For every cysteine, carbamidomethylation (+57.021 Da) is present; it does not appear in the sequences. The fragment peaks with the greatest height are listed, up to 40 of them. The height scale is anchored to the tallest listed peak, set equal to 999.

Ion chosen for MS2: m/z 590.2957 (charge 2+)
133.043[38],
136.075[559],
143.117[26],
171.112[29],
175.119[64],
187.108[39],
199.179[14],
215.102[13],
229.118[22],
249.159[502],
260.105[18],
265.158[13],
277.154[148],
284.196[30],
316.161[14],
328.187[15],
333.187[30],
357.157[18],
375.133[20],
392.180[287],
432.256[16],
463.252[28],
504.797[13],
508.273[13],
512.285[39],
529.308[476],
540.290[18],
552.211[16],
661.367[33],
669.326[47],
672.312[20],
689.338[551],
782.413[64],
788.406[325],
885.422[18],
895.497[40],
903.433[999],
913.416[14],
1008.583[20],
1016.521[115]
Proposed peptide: YLDVCPVSAR (prob. 99%)
Molecular formula: C51H82N14O16S
Theoretical neutral mass: 1178.5754 Da
Precursor mass error: +1.2 ppm
Share of listed intensity explained: 92%
Bond coverage: 8 of 9
Order taken from the database: S8-A9
Peak annotations:
  133.043 immonium C(cam)
  136.075 immonium Y
  175.119 y1
  187.108 int(VS)
  215.102 int(DV)
  229.118 int(LD)
  249.159 a2
  260.105 int(VC)
  265.158 y5^2
  277.154 b2
  316.161 y3-NH3
  328.187 int(LDV)
  333.187 y3
  357.157 int(VCP)
  375.133 int(DVC)
  392.180 b3
  432.256 y4
  512.285 y5-NH3
  529.308 y5
  672.312 y6-NH3
  689.338 y6
  788.406 y7
  885.422 y8-H2O
  903.433 y8
  1016.521 y9

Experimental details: The proteins underwent trypsin digestion. Instrument = Orbitrap Fusion Lumos.